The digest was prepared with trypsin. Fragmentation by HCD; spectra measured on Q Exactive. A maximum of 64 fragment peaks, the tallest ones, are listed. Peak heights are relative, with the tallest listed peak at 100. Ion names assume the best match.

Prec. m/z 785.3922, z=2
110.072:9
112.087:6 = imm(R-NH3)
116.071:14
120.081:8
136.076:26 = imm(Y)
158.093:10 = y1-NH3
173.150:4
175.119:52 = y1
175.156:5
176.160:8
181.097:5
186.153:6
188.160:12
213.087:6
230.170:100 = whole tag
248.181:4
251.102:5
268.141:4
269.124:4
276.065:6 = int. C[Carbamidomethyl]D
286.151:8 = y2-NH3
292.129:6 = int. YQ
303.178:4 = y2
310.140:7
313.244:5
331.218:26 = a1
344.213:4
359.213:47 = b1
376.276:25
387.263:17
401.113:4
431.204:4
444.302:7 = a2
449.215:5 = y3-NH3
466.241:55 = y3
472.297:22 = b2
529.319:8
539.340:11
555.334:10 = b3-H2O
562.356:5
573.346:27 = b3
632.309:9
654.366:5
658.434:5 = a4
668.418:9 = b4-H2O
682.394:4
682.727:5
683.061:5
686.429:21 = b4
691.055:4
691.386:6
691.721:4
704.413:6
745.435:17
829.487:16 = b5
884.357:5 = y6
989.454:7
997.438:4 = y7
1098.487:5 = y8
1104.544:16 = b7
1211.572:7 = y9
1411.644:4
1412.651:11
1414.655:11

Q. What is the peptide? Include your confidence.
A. [TMT6plex]-ELTLE[Methyl]C[Carbamidomethyl]DYQR, probable, 90%

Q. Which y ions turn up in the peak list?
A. y1, y2, y3, y6, y7, y8 and y9.